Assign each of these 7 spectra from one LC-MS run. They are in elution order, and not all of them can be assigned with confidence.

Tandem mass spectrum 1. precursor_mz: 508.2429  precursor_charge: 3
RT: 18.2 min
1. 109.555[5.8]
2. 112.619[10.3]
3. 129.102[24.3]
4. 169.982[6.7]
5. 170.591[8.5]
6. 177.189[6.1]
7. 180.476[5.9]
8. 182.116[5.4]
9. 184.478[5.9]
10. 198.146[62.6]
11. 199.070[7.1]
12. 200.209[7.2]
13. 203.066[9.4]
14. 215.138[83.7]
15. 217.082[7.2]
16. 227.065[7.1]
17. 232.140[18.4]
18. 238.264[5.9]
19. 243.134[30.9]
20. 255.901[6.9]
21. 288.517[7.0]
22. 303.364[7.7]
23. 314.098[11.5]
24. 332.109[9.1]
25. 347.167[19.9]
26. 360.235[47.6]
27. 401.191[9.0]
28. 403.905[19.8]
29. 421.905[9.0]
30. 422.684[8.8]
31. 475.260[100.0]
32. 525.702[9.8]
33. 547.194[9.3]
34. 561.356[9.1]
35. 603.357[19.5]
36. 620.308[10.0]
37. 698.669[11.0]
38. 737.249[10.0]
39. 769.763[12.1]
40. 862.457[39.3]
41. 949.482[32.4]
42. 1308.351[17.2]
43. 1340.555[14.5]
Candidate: LEDSESGAMKN[+0.9840]GRK (prob. 0.90)
Molecular formula: C60H103N19O25S
Calculated mass: 1521.7093 Da
Error: -1.6 ppm
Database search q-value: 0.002
Neutral mass: 1521.707 Da
Interpreted peaks:
| m/z | ion |
|---|---|
| 475.260 | y_4 |
| 215.138 | a_2 |
| 360.235 | y_3 |
| 862.457 | y_8 |
| 949.482 | y_9 |
| 243.134 | b_2 |
| 129.102 | y_1-H2O |
| 603.357 | y_5 |
| 314.098 | EDS-H2O internal |
| 203.066 | DS internal |
| 332.109 | EDS internal |
| 217.082 | SE internal |
| 199.070 | SE-H2O internal |

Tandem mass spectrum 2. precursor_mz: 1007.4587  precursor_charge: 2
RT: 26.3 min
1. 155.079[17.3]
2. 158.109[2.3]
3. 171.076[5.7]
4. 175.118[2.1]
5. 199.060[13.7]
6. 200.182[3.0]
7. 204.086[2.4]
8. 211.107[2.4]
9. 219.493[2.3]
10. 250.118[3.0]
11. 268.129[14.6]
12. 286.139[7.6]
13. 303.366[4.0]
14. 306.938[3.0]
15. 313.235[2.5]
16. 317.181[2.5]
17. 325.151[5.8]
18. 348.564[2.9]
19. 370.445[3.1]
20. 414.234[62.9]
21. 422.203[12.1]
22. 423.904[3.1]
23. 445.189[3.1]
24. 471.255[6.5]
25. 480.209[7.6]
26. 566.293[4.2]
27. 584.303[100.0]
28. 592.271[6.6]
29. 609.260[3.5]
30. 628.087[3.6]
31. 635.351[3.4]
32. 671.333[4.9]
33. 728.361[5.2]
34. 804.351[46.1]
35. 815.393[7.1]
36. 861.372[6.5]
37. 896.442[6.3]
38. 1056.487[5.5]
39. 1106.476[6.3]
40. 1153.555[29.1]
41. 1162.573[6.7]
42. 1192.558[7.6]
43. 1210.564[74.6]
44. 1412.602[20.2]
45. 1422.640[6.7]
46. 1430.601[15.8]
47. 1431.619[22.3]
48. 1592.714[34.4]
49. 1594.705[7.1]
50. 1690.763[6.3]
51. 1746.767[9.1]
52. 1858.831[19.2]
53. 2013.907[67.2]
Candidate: GPP[+15.9949]GPP[+15.9949]GPDGPP[+15.9949]GASGSP[+15.9949]GPP[+15.9949]GK (prob. 0.65); alternatively GP[+15.9949]PGPP[+15.9949]GPDGPP[+15.9949]GASGSP[+15.9949]GPP[+15.9949]GK (prob. 0.10)
Too few site-determining ions to place the modification firmly.
Neutral mass: 2012.903 Da
Interpreted peaks for the leading candidate:
| m/z | ion |
|---|---|
| 584.303 | y_6 |
| 1210.564 | y_14 |
| 2013.907 | precursor |
| 414.234 | y_4 |
| 804.351 | b_9 |
| 1592.714 | y_18 |
| 1153.555 | y_13 |
| 1412.602 | b_17-H2O |
| 155.079 | b_2 |
| 1430.601 | b_17 |
| 268.129 | b_3 |
| 422.203 | b_5 |
| 1746.767 | y_20 |
| 1192.558 | y_14-H2O |
| 480.209 | PP[+15.9949]GPD internal |
| 815.393 | y_9 |
| 1422.640 | y_16 |
| 592.271 | b_7 |
| 471.255 | y_5 |
| 861.372 | b_10 |
| 325.151 | b_4 |
| 171.076 | P[+15.9949]G internal |
| 1056.487 | y_12 |
| 728.361 | y_8 |
| 671.333 | y_7 |
| 250.118 | b_3-H2O |
| 317.181 | y_3 |
| 211.107 | PP[+15.9949] internal |

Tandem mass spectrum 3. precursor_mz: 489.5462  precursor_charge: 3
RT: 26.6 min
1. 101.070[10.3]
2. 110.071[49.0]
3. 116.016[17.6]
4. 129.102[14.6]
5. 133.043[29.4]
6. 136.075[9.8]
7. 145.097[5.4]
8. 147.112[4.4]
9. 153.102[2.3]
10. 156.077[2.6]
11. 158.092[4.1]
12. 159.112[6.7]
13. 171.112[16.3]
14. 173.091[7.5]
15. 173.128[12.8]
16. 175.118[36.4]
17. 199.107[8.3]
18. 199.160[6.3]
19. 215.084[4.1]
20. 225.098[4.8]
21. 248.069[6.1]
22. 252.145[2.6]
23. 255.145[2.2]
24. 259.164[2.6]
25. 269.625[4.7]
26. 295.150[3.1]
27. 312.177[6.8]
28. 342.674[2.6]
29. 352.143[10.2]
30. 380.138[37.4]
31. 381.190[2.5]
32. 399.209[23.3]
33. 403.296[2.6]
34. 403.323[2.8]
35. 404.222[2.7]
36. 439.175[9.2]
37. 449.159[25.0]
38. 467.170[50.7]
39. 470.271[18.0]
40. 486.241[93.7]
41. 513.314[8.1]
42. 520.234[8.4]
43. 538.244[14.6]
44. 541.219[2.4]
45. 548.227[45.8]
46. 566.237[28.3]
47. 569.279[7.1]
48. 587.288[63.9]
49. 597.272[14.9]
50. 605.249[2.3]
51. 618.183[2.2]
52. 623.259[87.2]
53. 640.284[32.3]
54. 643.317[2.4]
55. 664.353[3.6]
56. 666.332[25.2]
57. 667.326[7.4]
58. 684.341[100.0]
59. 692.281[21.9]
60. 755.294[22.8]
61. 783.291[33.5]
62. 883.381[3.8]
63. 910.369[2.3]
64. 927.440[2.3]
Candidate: C[+39.9949]VHSVGC[+57.0215]PTSSHR (prob. 0.70)
Neutral mass: 1465.617 Da
Interpreted peaks:
| m/z | ion |
|---|---|
| 684.341 | y_6 |
| 486.241 | y_4 |
| 623.259 | b_6 |
| 587.288 | y_5 |
| 467.170 | b_4 |
| 110.071 | imm. H |
| 548.227 | b_5-H2O |
| 380.138 | b_3 |
| 175.118 | y_1 |
| 783.291 | b_7 |
| 133.043 | imm. C(cam) |
| 566.237 | b_5 |
| 666.332 | y_6-H2O |
| 449.159 | b_4-H2O |
| 399.209 | y_3 |
| 755.294 | a_7 |
| 116.016 | a_1 |
| 171.112 | PT-CO internal |
| 538.244 | a_5 |
| 352.143 | a_3 |
| 439.175 | a_4 |
| 199.107 | PT internal |
| 569.279 | y_5-H2O |
| 312.177 | y_2 |
| 225.098 | HS internal |
| 215.084 | a_2 |
| 158.092 | y_1-NH3 |
| 883.381 | y_8-H2O |
| 295.150 | y_2-NH3 |
| 342.674 | y_6++ |
| 381.190 | HSVG internal |
| 605.249 | b_6-H2O |

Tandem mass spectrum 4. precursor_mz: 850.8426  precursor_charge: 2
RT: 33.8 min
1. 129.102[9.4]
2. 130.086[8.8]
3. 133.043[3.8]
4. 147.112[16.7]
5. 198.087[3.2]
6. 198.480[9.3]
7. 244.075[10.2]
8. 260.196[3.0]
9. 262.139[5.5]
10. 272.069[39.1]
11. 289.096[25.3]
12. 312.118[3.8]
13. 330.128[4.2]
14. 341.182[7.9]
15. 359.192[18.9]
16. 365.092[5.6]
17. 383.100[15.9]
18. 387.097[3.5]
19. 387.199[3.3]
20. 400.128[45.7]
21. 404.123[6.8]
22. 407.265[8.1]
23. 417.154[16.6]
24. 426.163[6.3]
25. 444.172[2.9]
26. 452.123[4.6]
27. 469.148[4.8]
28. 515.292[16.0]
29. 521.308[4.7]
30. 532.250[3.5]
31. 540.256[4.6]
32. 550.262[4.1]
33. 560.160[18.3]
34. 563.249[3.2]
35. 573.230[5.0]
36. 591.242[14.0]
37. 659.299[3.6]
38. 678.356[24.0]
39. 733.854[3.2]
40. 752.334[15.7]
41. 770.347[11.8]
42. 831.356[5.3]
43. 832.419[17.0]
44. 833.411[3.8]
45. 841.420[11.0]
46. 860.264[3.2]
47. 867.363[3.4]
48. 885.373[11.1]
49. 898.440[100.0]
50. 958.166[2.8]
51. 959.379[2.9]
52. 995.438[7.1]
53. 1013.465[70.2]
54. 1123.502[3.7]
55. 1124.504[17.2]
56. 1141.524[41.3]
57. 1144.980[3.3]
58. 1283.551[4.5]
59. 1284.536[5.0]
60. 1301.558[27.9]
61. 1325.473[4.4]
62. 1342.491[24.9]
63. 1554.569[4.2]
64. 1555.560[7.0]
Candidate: C[+57.0215]QQ[-17.0265]C[+57.0215]QDGYYRPDK (prob. 0.65); alternatively C[+57.0215]Q[-17.0265]QC[+57.0215]QDGYYRPDK (prob. 0.10)
Too few site-determining ions to place the modification firmly.
Neutral mass: 1699.671 Da
Interpreted peaks for the leading candidate:
| m/z | ion |
|---|---|
| 898.440 | y_7 |
| 1013.465 | y_8 |
| 400.128 | b_3 |
| 1141.524 | y_9 |
| 272.069 | b_2-NH3 |
| 1301.558 | y_10 |
| 289.096 | b_2 |
| 1342.491 | b_10 |
| 678.356 | y_5 |
| 359.192 | y_3 |
| 560.160 | b_4 |
| 1124.504 | y_9-NH3 |
| 147.112 | y_1 |
| 515.292 | y_4 |
| 383.100 | b_3-NH3 |
| 841.420 | y_6 |
| 129.102 | y_1-H2O |
| 130.086 | y_1-NH3 |
| 341.182 | y_3-H2O |
| 1555.560 | b_12 13C |
| 404.123 | C[+57.0215]QD internal |
| 262.139 | y_2 |
| 1284.536 | y_10-NH3 |
| 540.256 | GYYR internal |
| 1283.551 | y_10-H2O |
| 1325.473 | b_10-NH3 |
| 1554.569 | b_12 |
| 133.043 | a_1 |
| 532.250 | YRPD internal |
| 860.264 | b_7 |

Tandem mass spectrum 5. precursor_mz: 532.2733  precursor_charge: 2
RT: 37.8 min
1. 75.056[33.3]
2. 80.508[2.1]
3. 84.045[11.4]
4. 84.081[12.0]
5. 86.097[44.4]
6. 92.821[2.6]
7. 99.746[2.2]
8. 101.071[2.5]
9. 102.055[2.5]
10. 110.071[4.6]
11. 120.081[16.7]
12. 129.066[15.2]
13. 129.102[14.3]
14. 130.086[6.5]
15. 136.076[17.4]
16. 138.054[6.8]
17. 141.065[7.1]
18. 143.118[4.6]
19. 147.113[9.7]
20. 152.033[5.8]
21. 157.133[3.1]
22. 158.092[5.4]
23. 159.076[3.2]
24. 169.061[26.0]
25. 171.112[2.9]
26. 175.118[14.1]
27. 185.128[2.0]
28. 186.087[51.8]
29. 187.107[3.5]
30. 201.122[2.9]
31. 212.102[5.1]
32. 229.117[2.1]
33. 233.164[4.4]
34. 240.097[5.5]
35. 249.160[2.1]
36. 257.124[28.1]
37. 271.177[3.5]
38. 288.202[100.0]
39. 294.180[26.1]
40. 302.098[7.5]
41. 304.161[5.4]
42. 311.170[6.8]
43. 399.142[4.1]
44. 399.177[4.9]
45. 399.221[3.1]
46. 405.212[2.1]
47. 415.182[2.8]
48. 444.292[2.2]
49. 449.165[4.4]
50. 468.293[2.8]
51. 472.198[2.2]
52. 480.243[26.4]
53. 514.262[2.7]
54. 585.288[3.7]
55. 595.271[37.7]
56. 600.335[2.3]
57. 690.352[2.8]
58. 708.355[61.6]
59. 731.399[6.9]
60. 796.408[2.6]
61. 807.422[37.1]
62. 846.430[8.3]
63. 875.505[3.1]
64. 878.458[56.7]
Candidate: GQAVIN[+0.9840]GEFK (prob. 0.99)
Molecular formula: C47H74N12O16
Calculated mass: 1062.5346 Da
Error: -2.4 ppm
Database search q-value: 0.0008
Neutral mass: 1062.532 Da
Interpreted peaks:
| m/z | ion |
|---|---|
| 708.355 | y_6 |
| 878.458 | y_8 |
| 186.087 | b_2 |
| 86.097 | imm. L/I |
| 595.271 | y_5 |
| 807.422 | y_7 |
| 257.124 | b_3 |
| 480.243 | y_4 |
| 294.180 | y_2 |
| 169.061 | b_2-NH3 |
| 120.081 | imm. F |
| 129.102 | y_1-H2O |
| 84.081 | imm. K-NH3 |
| 84.045 | imm. E-H2O |
| 147.113 | y_1 |
| 302.098 | N[+0.9840]GE internal |
| 130.086 | y_1-NH3 |
| 240.097 | b_3-NH3 |
| 158.092 | a_2 |
| 143.118 | AV-CO internal |
| 449.165 | N[+0.9840]GEF internal |
| 399.221 | AVIN[+0.9840] internal |
| 201.122 | IN[+0.9840]-CO internal |
| 171.112 | AV internal |
| 415.182 | IN[+0.9840]GE internal |
| 101.071 | imm. Q |
| 102.055 | imm. E |
| 229.117 | IN[+0.9840] internal |
| 405.212 | y_3-H2O |

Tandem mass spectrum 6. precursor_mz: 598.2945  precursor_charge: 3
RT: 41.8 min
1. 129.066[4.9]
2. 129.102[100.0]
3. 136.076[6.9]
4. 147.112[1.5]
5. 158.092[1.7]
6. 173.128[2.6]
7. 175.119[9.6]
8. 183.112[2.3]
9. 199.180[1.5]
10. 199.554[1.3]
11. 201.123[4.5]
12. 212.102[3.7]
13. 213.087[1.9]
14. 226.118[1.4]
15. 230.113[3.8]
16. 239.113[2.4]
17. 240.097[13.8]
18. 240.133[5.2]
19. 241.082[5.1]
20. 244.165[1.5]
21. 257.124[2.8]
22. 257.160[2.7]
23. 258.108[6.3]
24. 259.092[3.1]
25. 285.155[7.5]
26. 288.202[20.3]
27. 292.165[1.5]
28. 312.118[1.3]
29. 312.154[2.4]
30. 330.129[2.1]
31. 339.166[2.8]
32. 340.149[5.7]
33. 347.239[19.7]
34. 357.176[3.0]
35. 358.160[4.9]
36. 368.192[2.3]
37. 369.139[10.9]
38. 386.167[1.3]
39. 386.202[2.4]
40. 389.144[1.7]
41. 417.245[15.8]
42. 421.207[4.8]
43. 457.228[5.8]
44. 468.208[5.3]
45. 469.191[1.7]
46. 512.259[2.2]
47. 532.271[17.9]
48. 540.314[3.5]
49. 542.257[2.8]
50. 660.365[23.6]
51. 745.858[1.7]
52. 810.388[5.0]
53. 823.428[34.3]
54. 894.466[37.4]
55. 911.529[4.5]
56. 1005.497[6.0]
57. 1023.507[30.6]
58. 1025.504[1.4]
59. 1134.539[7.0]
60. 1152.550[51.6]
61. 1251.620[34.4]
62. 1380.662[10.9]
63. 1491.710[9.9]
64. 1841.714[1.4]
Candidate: [+57.0215]-VQQEVEEAYKDELR (prob. 0.75)
Neutral mass: 1791.862 Da
Interpreted peaks:
| m/z | ion |
|---|---|
| 129.102 | a_1 |
| 1152.550 | y_9 |
| 894.466 | y_7 |
| 1251.620 | y_10 |
| 823.428 | y_6 |
| 1023.507 | y_8 |
| 660.365 | y_5 |
| 288.202 | y_2 |
| 532.271 | y_4 |
| 417.245 | y_3 |
| 240.097 | QE-H2O internal |
| 1380.662 | y_11 |
| 175.119 | y_1 |
| 285.155 | b_2 |
| 1134.539 | y_9-H2O |
| 136.076 | imm. Y |
| 258.108 | QE internal |
| 1005.497 | y_8-H2O |
| 340.149 | EVE-H2O internal |
| 241.082 | EE-H2O internal |
| 358.160 | EVE internal |
| 230.113 | QE-CO internal |
| 259.092 | EE internal |
| 357.176 | QEV internal |
| 257.124 | QQ internal |
| 339.166 | QEV-H2O internal |
| 542.257 | b_4 |
| 257.160 | a_2 |
| 512.259 | y_8++ |
| 330.129 | EEA internal |
| 158.092 | y_1-NH3 |
| 745.858 | y_12-H2O++ |
| 292.165 | YK internal |
| 386.167 | QQE internal |
| 312.118 | EEA-H2O internal |

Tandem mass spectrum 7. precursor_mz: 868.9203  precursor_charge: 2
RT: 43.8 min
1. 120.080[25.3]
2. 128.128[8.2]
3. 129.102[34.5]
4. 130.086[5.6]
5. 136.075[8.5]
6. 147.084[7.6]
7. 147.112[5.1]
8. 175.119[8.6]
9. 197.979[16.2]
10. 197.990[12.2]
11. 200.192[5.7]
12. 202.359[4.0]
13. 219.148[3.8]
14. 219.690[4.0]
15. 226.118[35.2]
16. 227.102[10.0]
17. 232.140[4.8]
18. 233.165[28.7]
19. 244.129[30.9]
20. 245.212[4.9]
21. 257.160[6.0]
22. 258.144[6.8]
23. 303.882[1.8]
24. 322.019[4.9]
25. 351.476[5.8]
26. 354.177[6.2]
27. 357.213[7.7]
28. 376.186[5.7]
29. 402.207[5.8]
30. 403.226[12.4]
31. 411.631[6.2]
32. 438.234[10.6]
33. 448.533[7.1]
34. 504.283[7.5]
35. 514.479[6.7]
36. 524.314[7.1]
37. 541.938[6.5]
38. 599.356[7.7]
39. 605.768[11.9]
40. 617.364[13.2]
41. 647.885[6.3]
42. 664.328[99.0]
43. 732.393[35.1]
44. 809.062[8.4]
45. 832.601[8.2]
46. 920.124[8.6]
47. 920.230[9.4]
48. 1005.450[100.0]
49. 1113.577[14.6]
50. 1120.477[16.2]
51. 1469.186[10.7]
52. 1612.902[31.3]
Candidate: none found
Neutral mass: 1735.826 Da

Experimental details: This sample is of Schistosoma mansoni origin. Dissected worm fragments were sonicated, denatured with RapiGest, reduced, alkylated and trypsin-digested; 700 ng of peptides per run were separated over a 90 min gradient on a Q Exactive HF in positive mode with Top16 DDA. Conditions of this sample: material: esophageal fragment of adult worm; time: adult, 45 days after mouse infection. Proteolytic enzyme: trypsin. Instrument used: Q Exactive HF.